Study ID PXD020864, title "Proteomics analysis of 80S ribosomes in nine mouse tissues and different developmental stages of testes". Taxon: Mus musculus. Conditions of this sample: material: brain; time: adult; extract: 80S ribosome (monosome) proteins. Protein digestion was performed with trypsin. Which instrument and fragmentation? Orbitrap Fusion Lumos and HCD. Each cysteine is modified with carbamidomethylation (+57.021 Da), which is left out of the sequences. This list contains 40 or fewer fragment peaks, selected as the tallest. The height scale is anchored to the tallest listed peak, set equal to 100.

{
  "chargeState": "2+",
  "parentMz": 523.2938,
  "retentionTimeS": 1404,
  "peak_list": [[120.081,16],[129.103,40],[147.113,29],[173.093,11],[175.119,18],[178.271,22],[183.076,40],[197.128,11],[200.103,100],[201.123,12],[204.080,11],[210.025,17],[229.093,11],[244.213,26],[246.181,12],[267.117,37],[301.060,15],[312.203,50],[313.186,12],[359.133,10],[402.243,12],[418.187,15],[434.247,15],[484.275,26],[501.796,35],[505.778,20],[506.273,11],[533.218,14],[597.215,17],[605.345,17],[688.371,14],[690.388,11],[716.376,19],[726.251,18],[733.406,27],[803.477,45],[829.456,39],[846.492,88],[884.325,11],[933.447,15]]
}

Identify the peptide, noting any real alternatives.
AQLQK[Carbamyl]GMVK [strong]

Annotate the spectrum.
- y1-H2O, 129.103
- y1, 147.113
- b2-NH3, 183.076
- b2, 200.103
- y2, 246.181
- b3, 313.186
- y4, 434.247
- y5, 605.345
- y6-NH3, 716.376
- y6, 733.406
- y7-NH3, 829.456
- y7, 846.492

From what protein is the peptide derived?
Clathrin heavy chain 1 (Cltc, Q68FD5), residues 1114 to 1122; it is shared, with other genes numbering 1.